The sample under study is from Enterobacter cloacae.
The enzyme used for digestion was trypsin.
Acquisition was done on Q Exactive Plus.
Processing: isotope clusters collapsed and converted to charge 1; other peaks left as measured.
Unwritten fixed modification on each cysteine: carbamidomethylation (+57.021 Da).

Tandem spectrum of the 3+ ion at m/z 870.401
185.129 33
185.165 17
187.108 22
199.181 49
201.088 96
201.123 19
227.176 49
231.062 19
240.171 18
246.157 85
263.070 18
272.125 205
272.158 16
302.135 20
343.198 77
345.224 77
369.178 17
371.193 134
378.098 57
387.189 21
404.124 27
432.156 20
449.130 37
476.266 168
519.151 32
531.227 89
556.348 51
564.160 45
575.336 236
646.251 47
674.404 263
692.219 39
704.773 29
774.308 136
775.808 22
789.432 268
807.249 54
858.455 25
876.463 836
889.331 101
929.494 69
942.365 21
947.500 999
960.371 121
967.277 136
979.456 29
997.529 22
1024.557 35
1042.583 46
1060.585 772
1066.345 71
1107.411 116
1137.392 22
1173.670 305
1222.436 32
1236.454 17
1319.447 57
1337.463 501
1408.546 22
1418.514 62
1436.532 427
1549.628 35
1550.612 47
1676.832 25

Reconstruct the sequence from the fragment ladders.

The precursor has m/z 870.401 and charge 3+, which gives a neutral mass of 2608.181 Da.

y ladder as read from the C-terminus, with water plus a proton (19.018) as the base:
y2 246.157: +227.139 = maybe A + R, or L/I + N, or Q + V; order not shown
y3 345.224: +99.067 = V
y4 476.266: +131.042 = M
y5 575.336: +99.070 = V
y6 674.404: +99.068 = V
y7 789.432: +115.028 = D
y8 876.463: +87.031 = S
y9 947.500: +71.037 = A
y10 1060.585: +113.085 = L/I
y11 1173.670: +113.085 = L/I
From: last y ion; to: whole peptide (MH+); difference: 1435.52 = an unresolved gap

The b ladder begins at 1.007 (a proton) and is read from the N-terminus:
b2 201.088: +200.081 = maybe A + E; order not shown
b3 272.125: +71.037 = A
b4 371.193: +99.068 = V
b5 531.227: +160.034 = C(+57.02)
b6 646.251: +115.024 = D
b7 774.308: +128.057 = Q
b8 889.331: +115.023 = D
b9 960.371: +71.040 = A
b10 1107.411: +147.040 = M(+15.99)
b11 1222.436: +115.025 = D
b12 1337.463: +115.027 = D
b13 1436.532: +99.069 = V
b14 1549.628: +113.096 = L/I

Together the steps give <gap 200.081>AVCDQDAM(ox)DDVLLASDVVMV<gap 227.139>, with each open stretch written as its mass. L is written for L/I.

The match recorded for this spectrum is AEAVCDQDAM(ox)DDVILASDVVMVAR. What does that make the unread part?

200.081: AE, 200.080 by calculation
227.139: AR, 227.138 by calculation
The whole peptide comes to 2608.182 Da, against 2608.181 measured.

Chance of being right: 0.99
Ions assigned: 185.129 = LA internal, 199.181 = IL-CO internal, 201.088 = b2, 227.176 = IL internal, 231.062 = DD internal, 246.157 = y2, 263.070 = M(ox)D internal, 272.125 = b3, 302.135 = SDV internal, 343.198 = a4, 345.224 = y3, 371.193 = b4, 378.098 = M(ox)DD internal, 387.189 = LASD internal, 404.124 = CDQ internal, 476.266 = y4, 519.151 = CDQD internal, 531.227 = b5, 575.336 = y5, 646.251 = b6, 674.404 = y6, 774.308 = b7, 789.432 = y7, 858.455 = y8-H2O, 876.463 = y8, 889.331 = b8, 929.494 = y9-H2O, 942.365 = b9-H2O, 947.500 = y9, 960.371 = b9, 1042.583 = y10-H2O, 1060.585 = y10, 1107.411 = b10, 1173.670 = y11, 1222.436 = b11, 1319.447 = b12-H2O, 1337.463 = b12, 1408.546 = a13, 1418.514 = b13-H2O, 1436.532 = b13, 1549.628 = b14